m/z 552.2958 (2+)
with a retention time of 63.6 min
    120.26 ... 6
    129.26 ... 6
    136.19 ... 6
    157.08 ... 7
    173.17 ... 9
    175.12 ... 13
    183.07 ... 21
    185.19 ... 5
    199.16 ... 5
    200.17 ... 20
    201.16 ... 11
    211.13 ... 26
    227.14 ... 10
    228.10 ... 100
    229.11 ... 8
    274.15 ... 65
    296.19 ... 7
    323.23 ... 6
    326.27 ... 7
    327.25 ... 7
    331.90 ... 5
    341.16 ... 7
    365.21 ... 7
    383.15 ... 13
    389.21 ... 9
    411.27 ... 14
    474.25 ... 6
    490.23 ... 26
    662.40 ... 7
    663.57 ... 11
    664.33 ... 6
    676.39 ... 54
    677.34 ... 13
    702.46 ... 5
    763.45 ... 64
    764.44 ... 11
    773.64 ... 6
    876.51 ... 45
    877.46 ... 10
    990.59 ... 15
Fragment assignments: y1-H2O 157.08, y1 175.12, a2 200.17, b2-NH3 211.13, b2 228.10, y2 274.15, b3-H2O 323.23, b3 341.16, y3 389.21, b4-NH3 411.27, y4 490.23, y5 676.39, y5 M+1 677.34, y6 763.45, y6 M+1 764.44, y7 876.51, y7 M+1 877.46, y8 990.59
Shortlist:
1) LNLSWTDVR: very high, 99%
Mods: none
Elemental formula: C49H78N14O15
Measured neutral mass: 1102.577 Da
Residues the ladder does not order: none

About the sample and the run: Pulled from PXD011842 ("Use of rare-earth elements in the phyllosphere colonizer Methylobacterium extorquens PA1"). The sample material stems from Methylorubrum extorquens PA1. Experimental condition: strain: PA1; material: bacterial cells. Protease for the digest: trypsin. Recorded with HCD fragmentation (instrument: Orbitrap Fusion). Fragment masses are of low resolution, good to about 0.5 m/z.